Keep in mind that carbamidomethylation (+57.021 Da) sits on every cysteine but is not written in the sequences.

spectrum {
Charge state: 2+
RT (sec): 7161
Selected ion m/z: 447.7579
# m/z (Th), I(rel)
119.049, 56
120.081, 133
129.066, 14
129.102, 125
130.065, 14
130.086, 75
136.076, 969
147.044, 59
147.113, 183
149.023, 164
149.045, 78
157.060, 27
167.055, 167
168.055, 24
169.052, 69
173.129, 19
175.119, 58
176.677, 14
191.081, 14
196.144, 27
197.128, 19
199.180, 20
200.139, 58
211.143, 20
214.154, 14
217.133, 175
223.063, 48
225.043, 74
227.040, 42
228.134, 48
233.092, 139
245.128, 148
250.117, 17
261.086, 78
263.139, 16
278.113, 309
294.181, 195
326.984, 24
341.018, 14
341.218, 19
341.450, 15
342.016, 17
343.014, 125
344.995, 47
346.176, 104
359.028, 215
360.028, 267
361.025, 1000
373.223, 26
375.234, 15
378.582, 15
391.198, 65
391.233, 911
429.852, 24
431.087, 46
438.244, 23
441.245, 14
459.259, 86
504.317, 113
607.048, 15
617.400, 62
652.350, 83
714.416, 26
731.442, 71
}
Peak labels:
147.113	y1 +K
294.181	y2 +F
391.233	y3 +P
504.317	y4 +I
617.400	y5 +L
731.442	y6 +N
278.113	b2 +YN
391.198	b3 +L
129.102	y1-18
130.086	y1-17
373.223	y3-18
714.416	y6-17
261.086	b2-17
250.117	a2
200.139	int NL-28
211.143	int IP
217.133	int PF-28
228.134	int NL
245.128	int PF
341.218	int NLI
120.081	Imm-F
136.076	Imm-Y
Call: YNLIPFK
Est. probability: 99%
Modifications: none
Molecular formula: C45H67N9O10
Error: +0.2 ppm
Explained intensity: 53%
Measured neutral mass: 893.501 Da
Order not shown by the fragments: none

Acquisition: Sample organism: Nautilia sp. PV-1. The sample: strain: PV-1; material: cells; genome: NZ_CP026530. Digestion protease: trypsin. Mass spectrometer used: Q Exactive HF.